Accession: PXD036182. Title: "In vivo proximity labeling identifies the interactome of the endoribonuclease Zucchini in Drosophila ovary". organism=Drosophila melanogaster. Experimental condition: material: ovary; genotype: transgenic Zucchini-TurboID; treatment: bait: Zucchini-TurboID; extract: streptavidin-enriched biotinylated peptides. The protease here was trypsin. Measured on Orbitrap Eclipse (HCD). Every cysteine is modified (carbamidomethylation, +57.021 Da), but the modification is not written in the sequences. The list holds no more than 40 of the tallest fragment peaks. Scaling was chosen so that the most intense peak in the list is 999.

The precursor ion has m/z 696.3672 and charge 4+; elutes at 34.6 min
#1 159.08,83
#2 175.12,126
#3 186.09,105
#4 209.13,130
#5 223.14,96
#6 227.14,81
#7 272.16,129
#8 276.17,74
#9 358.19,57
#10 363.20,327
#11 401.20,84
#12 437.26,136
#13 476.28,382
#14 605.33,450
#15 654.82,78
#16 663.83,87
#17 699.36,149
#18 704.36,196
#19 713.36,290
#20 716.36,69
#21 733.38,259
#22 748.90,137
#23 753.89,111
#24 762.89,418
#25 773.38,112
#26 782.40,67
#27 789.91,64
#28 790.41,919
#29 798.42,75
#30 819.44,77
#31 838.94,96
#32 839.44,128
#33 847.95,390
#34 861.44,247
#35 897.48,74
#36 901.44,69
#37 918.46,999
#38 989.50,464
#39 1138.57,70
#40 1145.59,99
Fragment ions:
m/z 175.12: y1
m/z 276.17: y2
m/z 363.20: y3
m/z 476.28: y4
m/z 605.33: y5
m/z 733.38: y6
m/z 790.41: y7
m/z 861.44: y8
m/z 918.46: y9
m/z 989.50: y10
m/z 1145.59: y12
m/z 159.08: b2
m/z 272.16: b3
m/z 401.20: b4
m/z 1138.57: b11
m/z 663.83: b13(2+)
m/z 713.36: b14(2+)
m/z 762.89: b15(2+)
m/z 819.44: b16(2+)
m/z 847.95: b17(2+)
m/z 897.48: b18(2+)
m/z 716.36: y6-NH3
m/z 358.19: y6-H2O(2+)
m/z 773.38: y7-NH3
m/z 901.44: y9-NH3
m/z 654.82: b13-H2O(2+)
m/z 704.36: b14-H2O(2+)
m/z 753.89: b15-H2O(2+)
m/z 838.94: b17-H2O(2+)
m/z 186.09: internal GQ
m/z 839.44: b17-H2O(2+) 13C
Rank 1: SALEATHKGWGTSVVIGVAGAGQEISTR, almost certain
Modified residues: none
Molecular formula: C120H196N36O40
Monoisotopic mass: 2781.4410 Da
Mass error: -0.5 ppm
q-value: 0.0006
Organism: Drosophila melanogaster
Order taken from the database: S1-A2, A5-G11, T12-S13